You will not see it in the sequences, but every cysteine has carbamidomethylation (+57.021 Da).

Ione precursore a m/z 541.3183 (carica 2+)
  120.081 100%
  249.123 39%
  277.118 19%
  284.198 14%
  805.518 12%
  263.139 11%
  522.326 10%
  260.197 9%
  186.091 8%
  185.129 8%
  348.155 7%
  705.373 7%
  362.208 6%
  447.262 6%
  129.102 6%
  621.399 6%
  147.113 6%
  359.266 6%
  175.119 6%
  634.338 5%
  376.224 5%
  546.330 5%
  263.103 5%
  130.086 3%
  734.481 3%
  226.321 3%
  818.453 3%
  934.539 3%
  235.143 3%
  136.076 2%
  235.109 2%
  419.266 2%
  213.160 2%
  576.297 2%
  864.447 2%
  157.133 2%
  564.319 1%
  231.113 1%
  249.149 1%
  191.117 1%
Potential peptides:
1. FEALVYVLK	very strong
Mods: none; Intensity explained: 83%; Backbone bonds with an ion: 7 of 8
Identified fragments:
immonium F	120.08
y1-H2O+	129.10
y1-NH3+	130.09
immonium Y	136.08
y1+	147.11
internal AL-CO	157.13
internal AL	185.13
internal LV	213.16
internal VY-CO	235.14
a2+	249.12
y2+	260.20
internal VY	263.14
b2+	277.12
internal ALV	284.20
b3+	348.16
y3+	359.27
internal VYV	362.21
internal LVY	376.22
internal ALVY	447.26
y4+	522.33
y5+	621.40
y6+	734.48
y7+	805.52

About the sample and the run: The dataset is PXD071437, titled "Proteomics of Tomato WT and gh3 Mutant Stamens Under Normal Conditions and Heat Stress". Sample from Solanum lycopersicum. Experimental condition: strain: Micro-Tom; material: stamens from 10 mm floral buds. The digest was prepared with trypsin. The instrument was Q Exactive.